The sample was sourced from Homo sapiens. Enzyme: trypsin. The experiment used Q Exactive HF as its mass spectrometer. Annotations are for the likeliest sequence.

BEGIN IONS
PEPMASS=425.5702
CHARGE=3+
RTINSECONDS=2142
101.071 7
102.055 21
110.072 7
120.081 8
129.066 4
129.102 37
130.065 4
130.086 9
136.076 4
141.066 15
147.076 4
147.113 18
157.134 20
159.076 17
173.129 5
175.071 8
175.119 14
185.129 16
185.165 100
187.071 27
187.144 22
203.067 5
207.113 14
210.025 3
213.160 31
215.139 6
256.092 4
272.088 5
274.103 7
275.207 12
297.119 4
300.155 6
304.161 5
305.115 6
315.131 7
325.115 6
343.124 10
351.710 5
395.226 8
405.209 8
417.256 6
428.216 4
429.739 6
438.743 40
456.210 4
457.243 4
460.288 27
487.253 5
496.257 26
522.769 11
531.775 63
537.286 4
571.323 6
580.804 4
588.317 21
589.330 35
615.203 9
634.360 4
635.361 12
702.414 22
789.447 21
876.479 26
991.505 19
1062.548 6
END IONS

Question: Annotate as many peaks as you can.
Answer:
101.07,imm. Q
102.06,imm. E
129.10,y1-H2O
130.09,y1-NH3
147.08,int SS-CO
147.11,y1
157.13,int LA-CO
159.08,int AD-CO
175.07,int SS
185.13,int LA
185.17,a2
187.07,int AD
203.07,int DS
213.16,b2
256.09,int ADS-H2O
274.10,int ADS
275.21,y2
297.12,int EGQ-H2O
300.16,int LAD
315.13,int EGQ
351.71,y6++
395.23,y7++
428.22,int LEGQ
429.74,y8-H2O++
438.74,y8++
460.29,y4
487.25,y9-H2O++
496.26,y9++
522.77,y10-H2O++
531.78,y10++
571.32,y5-H2O
588.32,y11++
589.33,y5
702.41,y6
789.45,y7
876.48,y8
991.51,y9
1062.55,y10

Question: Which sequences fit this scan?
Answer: VLADSSLEGQKK [0.99]

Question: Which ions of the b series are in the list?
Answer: b2.

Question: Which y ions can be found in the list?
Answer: y1, y2, y4, y5, y6, y7, y8, y9, y10 and y11.

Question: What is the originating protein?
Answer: Isoform 2 of Serpin B12 (SERPINB12, Q96P63-2), residues 82 to 93.